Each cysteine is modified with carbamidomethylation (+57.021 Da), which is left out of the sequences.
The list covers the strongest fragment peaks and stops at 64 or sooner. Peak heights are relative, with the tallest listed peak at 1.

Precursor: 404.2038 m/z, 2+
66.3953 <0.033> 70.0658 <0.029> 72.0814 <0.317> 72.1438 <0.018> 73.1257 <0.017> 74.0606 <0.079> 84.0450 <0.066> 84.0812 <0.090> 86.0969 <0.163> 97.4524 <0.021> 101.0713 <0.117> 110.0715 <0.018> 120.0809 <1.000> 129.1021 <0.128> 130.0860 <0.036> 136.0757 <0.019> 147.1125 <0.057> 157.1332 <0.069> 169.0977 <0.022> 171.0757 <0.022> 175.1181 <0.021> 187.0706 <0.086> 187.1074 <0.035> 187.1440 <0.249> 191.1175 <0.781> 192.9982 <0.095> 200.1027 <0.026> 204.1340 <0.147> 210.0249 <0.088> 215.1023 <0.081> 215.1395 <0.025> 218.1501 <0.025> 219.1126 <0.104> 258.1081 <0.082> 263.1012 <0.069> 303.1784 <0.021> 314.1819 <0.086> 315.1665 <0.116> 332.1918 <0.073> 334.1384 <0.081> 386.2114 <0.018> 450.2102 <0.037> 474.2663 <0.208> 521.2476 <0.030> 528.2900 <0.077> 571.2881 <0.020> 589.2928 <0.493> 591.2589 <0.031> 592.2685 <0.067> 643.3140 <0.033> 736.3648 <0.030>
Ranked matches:
1) AFDAAQGK (confidence 99%)
Bond coverage: 6 of 7
Observed mass: 806.393 Da
Peptide ends: one end was not made by the enzyme
Order not shown by the fragments: none
Annotation: Q-NH3 immonium at 84.0450 | K-NH3 immonium at 84.0812 | Q immonium at 101.0713 | F immonium at 120.0809 | y1-H2O at 129.1021 | y1-NH3 at 130.0860 | y1 at 147.1125 | int. DA at 187.0706 | y2-NH3 at 187.1074 | a2 at 191.1175 | int. AQ at 200.1027 | y2 at 204.1340 | b2 at 219.1126 | int. DAA at 258.1081 | int. FD at 263.1012 | y3-H2O at 314.1819 | y3-NH3 at 315.1665 | y3 at 332.1918 | b3 at 334.1384 | y5 at 474.2663 | y6-H2O at 571.2881 | y6 at 589.2928 | y7 at 736.3648

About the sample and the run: Digestion protease: trypsin. These spectra were measured on Q Exactive Plus.